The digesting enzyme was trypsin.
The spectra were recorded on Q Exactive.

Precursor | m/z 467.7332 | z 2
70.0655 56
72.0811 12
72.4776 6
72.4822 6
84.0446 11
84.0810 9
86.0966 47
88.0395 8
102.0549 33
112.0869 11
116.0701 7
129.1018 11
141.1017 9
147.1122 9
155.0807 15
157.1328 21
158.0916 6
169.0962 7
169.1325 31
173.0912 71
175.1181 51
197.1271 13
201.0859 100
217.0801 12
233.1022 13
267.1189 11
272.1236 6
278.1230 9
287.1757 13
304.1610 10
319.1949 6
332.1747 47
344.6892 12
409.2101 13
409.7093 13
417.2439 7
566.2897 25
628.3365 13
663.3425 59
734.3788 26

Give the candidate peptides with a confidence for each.
  AEAPVYER 0.98

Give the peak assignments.
70.0655: Imm-P, 72.0811: Imm-V, 84.0446: Imm-E-H2O, 102.0549: Imm-E, 112.0869: Imm-R-NH3, 141.1017: int. AP-CO, 158.0916: y1-NH3, 169.0962: int. AP, 169.1325: int. PV-CO, 173.0912: a2, 175.1181: y1, 197.1271: int. PV, 201.0859: b2, 272.1236: b3, 304.1610: y2, 332.1747: y5^2+, 566.2897: y4, 663.3425: y5, 734.3788: y6

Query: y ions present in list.
y1, y2, y4, y5 and y6.

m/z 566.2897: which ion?
The m/z 566.2897 peak is y4, meaning the last 4 residues (VYER), charge 1+.

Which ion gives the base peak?
The peak at m/z 201.0859 belongs to b2, i.e. the first 2 residues (AE), charge 1+.